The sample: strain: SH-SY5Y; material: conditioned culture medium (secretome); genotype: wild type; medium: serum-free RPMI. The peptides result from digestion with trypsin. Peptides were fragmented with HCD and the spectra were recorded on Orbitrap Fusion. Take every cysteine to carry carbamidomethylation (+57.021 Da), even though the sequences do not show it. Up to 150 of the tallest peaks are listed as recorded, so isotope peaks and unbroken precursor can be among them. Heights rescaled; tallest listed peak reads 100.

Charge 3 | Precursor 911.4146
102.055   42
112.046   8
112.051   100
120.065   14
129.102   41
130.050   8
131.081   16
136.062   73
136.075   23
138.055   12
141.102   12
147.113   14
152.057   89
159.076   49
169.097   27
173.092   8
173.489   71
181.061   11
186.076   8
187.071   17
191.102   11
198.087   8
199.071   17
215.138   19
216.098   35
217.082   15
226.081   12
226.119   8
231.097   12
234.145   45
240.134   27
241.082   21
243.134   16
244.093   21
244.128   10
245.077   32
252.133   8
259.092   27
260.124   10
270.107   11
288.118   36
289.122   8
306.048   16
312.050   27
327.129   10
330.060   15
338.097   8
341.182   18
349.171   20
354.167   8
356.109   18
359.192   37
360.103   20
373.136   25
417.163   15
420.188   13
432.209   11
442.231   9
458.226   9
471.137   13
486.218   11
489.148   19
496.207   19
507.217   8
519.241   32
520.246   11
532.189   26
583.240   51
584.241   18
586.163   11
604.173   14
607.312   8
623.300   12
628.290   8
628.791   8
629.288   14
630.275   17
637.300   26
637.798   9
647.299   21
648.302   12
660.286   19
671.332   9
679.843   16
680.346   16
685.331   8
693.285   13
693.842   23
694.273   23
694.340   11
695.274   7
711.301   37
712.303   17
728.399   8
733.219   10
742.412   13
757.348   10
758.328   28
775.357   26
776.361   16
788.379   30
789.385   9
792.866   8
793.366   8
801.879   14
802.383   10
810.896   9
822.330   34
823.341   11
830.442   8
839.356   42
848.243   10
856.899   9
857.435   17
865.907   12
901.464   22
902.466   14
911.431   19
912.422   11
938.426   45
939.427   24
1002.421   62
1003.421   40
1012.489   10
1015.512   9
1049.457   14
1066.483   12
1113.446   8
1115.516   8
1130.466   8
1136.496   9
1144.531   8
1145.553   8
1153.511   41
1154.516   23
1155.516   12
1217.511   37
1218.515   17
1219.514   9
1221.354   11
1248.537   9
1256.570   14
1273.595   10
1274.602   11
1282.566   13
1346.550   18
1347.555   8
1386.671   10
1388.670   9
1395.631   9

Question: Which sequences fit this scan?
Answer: TGEEDKKINEELESQYQQSM(+15.99)DSK
Chance of being right: 0.99

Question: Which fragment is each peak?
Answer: 102.055 [immonium E], 129.102 [y1-18], 131.081 [a2], 136.075 [immonium Y], 147.113 [y1], 159.076 [b2], 234.145 [y2], 260.124 [a3], 270.107 [b3-18], 288.118 [b3], 289.122 [b3 isotope], 349.171 [y3], 373.136 [internal-NEE], 417.163 [b4], 420.188 [internal-QYQ], 432.209 [y4-64], 442.231 [b8-18^2+], 458.226 [internal-LESQ], 486.218 [internal-INEE], 496.207 [y4], 507.217 [internal-SQYQ], 519.241 [y5-64], 520.246 [y5-64 isotope], 532.189 [b5], 583.240 [y5], 584.241 [y5 isotope], 628.290 [b11-18^2+], 628.791 [b11-17^2+], 637.300 [b11^2+], 637.798 [b11^2+ isotope], 647.299 [y6-64], 648.302 [y6-64 isotope], 660.286 [b6], 685.331 [b12-17^2+], 693.285 [y6-18], 693.842 [b12^2+], 694.273 [y6-17], 694.340 [b12^2+ isotope], 695.274 [y6-17 isotope], 711.301 [y6], 712.303 [y6 isotope], 775.357 [y7-64], 776.361 [y7-64 isotope], 788.379 [b7], 789.385 [b7 isotope], 792.866 [b14-18^2+], 793.366 [b14-18^2+ isotope], 801.879 [b14^2+], 802.383 [b14^2+ isotope], 822.330 [y7-17], 839.356 [y7], 856.899 [b15-18^2+], 865.907 [b15^2+], 901.464 [b8], 902.466 [b8 isotope], 938.426 [b16-18^2+], 1002.421 [y8], 1003.421 [y8 isotope], 1015.512 [b9], 1066.483 [b18-18^2+], 1113.446 [y9-17], 1153.511 [y10-64], 1154.516 [y10-64 isotope], 1155.516 [y10-64 2nd isotope], 1217.511 [y10], 1218.515 [y10 isotope], 1219.514 [y10 2nd isotope], 1256.570 [b11-17], 1273.595 [b11], 1274.602 [b11 isotope], 1346.550 [y11], 1347.555 [y11 isotope], 1386.671 [b12], 1395.631 [y12-64]

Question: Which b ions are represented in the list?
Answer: b2, b3, b4, b5, b6, b7, b8, b9, b11, b12, b14 and b15.

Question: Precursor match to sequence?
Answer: By calculation the m/z is 911.4116, which means an error of +3.3 ppm.

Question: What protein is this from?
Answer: Small acidic protein (SMAP, O00193), residues 69 to 91.